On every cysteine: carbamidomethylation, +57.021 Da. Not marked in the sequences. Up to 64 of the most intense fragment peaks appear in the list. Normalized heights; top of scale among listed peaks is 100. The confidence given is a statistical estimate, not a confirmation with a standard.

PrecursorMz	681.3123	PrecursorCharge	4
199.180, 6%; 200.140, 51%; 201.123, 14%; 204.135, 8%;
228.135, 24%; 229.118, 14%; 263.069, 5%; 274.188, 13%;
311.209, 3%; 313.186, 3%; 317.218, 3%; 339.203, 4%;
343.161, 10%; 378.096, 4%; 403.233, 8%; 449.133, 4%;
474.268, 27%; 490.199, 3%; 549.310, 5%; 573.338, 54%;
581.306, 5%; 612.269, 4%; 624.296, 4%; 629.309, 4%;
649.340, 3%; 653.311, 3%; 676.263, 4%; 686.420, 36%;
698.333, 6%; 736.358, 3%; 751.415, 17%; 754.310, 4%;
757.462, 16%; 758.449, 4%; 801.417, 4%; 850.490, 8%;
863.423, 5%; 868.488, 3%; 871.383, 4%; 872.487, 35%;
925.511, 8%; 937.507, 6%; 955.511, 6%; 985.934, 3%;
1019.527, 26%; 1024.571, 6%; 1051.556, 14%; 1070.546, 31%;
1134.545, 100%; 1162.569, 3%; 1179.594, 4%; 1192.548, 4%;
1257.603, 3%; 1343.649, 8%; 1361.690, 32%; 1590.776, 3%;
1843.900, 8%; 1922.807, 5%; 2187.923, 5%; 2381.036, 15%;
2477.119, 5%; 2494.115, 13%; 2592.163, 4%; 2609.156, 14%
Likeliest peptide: LDLSDHAHDDAHGFQFDHEAFLGK
Conf.: strong
Mods: none
Molecular formula: C121H168N34O39
Matched intensity: 14%
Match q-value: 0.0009
Precursor neutral mass: 2721.220 Da
Residues whose order the peaks leave open: S4-A7, H8-H12, G13-D17, H18-E19, A20-F21, G23-K24
Ion assignments: {"y2": 204.135, "y3": 317.218, "y7": 801.417, "y12²⁺": 698.333, "y17²⁺": 985.934, "y21": 2381.036, "y22": 2494.115, "y23": 2609.156, "b2": 229.118, "b19": 2187.923, "y22-NH3": 2477.119, "y23-NH3": 2592.163, "a2": 201.123}

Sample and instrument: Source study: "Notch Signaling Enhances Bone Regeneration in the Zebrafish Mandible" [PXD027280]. Taxonomy: Danio rerio. Conditions of this sample: material: regenerating mandible tissue. The enzyme used for digestion was trypsin. These spectra were measured on Q Exactive HF. Fragment peaks have been charge-reduced to 1+ wherever their charge could be determined.